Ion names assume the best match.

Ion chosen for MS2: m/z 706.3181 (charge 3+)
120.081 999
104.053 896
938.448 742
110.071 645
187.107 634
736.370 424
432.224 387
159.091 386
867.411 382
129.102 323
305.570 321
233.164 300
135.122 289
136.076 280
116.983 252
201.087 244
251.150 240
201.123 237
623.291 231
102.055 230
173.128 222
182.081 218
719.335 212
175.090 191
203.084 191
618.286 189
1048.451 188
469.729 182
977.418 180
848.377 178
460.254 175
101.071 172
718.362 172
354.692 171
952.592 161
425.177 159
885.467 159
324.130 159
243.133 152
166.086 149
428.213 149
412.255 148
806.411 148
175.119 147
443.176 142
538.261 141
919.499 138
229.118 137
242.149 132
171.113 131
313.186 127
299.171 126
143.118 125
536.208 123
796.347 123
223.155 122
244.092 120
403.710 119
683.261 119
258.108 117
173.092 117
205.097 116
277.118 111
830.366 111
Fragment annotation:
  182.081 y1 +Y
  432.224 y3 +HL
  618.286 y5 +GE
  719.335 y6 +T
  848.377 y7 +E
  977.418 y8 +E
  1048.451 y9 +A
  623.291 b6
  736.370 b7 +L
  867.411 b8 +M
  938.448 b9 +A
  469.729 b9++
  830.366 y7-H2O
  718.362 b7-H2O
  324.130 GEH internal
  425.177 TGEH internal
  102.055 imm. E
  104.053 imm. M
  110.071 imm. H
  136.076 imm. Y
Suggested sequence: NVAHNSLMAMAEETGEHLY
Estimated confidence: 99%
Alternatives: none
PTMs: none; Mass error: -1.4 ppm; Bonds covered: 11 of 18; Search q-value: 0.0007; From protein: Complement C4-B (C4b, P01029); Organism: Mus musculus; Neutral mass: 2115.932 Da; Peptide ends: one end was not made by the enzyme; Residues whose order the peaks leave open: N1-S6, G15-E16, H17-L18

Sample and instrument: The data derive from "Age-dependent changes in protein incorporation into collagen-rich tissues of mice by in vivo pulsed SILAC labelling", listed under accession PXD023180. Organism(s): Mus musculus. Experimental condition: treatment: pulsed SILAC heavy lysine diet. The protease used was trypsin. Precursors were fragmented using HCD.